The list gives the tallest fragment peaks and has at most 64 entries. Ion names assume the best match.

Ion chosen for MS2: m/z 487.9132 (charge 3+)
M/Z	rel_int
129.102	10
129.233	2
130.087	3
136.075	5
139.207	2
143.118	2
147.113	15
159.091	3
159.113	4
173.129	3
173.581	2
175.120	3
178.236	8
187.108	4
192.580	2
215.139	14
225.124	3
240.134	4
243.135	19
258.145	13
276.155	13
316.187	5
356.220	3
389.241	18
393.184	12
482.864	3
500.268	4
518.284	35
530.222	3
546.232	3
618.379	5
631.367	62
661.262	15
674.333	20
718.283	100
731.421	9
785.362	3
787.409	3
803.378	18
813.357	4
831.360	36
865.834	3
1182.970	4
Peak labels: y1 (147.113); y2 (276.155); y3 (389.241); y4 (518.284); y5 (631.367); y5++ (316.187); b4 (546.232); b5 (661.262); b6 (718.283); b7 (831.360); y1-H2O (129.102); y1-NH3 (130.087); y2-H2O (258.145); y4-H2O (500.268); b7-H2O (813.357); int. IE-CO (215.139); int. IE-H2O (225.124); int. IE (243.135); int. IIE (356.220); int. REEN[Deamidated] (530.222)
Rank 1: MREEN[Deamidated]GIIEIEK
Confidence: 99%
Modifications: deamidation on N5; Elemental formula: C61H104N16O23S; Monoisotopic mass: 1460.7181 Da; Precursor error: -0.2 ppm; Intensity explained: 75%; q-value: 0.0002; From protein: Glutamine synthetase (LOC113496121, A0A7E5VRZ6); Precursor neutral mass: 1460.718 Da

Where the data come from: Species in the dataset: Spodoptera frugiperda and Trichoplusia ni. The sample: strain: High Five; material: cells; extract: tryptic peptides, high pH reversed-phase prefractionated; method: MaxQuant Andromeda peak list, HCD FTMS. Peptides were generated by digestion with trypsin. Fragment peaks have been charge-reduced to 1+ wherever their charge could be determined.